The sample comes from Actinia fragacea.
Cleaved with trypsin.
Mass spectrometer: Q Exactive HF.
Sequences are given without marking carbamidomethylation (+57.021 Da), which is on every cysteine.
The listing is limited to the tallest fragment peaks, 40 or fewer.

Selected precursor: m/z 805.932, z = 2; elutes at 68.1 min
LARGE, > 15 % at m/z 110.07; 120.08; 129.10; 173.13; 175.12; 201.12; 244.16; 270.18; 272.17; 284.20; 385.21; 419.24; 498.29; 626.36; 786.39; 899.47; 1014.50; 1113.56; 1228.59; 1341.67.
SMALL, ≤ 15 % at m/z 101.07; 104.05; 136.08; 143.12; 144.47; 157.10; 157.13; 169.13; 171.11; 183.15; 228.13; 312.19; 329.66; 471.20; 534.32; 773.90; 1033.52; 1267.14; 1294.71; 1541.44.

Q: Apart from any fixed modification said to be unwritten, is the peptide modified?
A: Nope.

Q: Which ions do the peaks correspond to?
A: 129.10 -> a2, 143.12 -> int(GL-CO), 157.10 -> b2, 171.11 -> int(GL), 173.13 -> int(SI-CO), 175.12 -> y1, 201.12 -> int(SI), 270.18 -> b3, 272.17 -> y2, 284.20 -> int(GLL), 498.29 -> b5, 626.36 -> y6, 786.39 -> y7, 899.47 -> y8, 1014.50 -> y9, 1113.56 -> y10, 1228.59 -> y11, 1341.67 -> y12

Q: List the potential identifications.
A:
- VGLLDVDLCGPSIPR [0.99]

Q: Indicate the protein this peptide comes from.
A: Cytosolic Fe-S cluster assembly factor NUBP2 homolog (LOC116291031, A0A6P8HC59, Actinia tenebrosa), residues 58 to 72.

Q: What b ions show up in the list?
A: b2, b3 and b5.

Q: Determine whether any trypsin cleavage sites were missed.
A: Count: 0.